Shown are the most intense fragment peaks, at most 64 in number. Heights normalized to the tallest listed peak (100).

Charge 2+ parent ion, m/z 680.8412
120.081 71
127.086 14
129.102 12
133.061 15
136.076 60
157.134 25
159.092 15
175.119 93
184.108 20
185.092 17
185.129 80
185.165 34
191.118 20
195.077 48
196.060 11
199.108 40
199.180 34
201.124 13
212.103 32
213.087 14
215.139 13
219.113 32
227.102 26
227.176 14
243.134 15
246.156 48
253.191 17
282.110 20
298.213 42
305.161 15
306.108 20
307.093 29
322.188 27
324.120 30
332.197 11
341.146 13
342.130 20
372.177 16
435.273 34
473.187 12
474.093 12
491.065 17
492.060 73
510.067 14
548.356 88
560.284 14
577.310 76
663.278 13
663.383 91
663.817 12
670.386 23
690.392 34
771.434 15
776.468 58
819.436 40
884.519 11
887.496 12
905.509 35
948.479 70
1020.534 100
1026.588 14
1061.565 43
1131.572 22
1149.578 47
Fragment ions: 120.08 F immonium | 175.12 y1 | 184.11 a2 | 195.08 b2-NH3 | 199.11 int(PE-CO) | 199.18 int(IL-CO) | 212.10 b2 | 215.14 int(EI-CO) | 227.10 int(PE) | 227.18 int(IL) | 243.13 int(EI) | 305.16 y2-NH3 | 322.19 y2 | 324.12 b3-NH3 | 332.20 y5++ | 341.15 b3 | 342.13 int(PED) | 435.27 y3 | 473.19 int(DEID) | 548.36 y4 | 663.38 y5 | 776.47 y6 | 887.50 y7-H2O | 905.51 y7 | 1020.53 y8 | 1131.57 y9-H2O | 1149.58 y9
Shortlist:
1. NPEDEIDILFR 99%
Mods: none; Molecular formula: C60H93N15O21; Precursor error: +0.6 ppm; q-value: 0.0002; From protein: non-specific serine/threonine protein kinase (PTSG_02853, F2U3I5); Location: 307-317; Taxon: Salpingoeca rosetta; Precursor neutral mass: 1359.668 Da

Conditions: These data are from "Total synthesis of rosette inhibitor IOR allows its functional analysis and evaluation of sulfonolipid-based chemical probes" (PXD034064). The sample was digested using trypsin.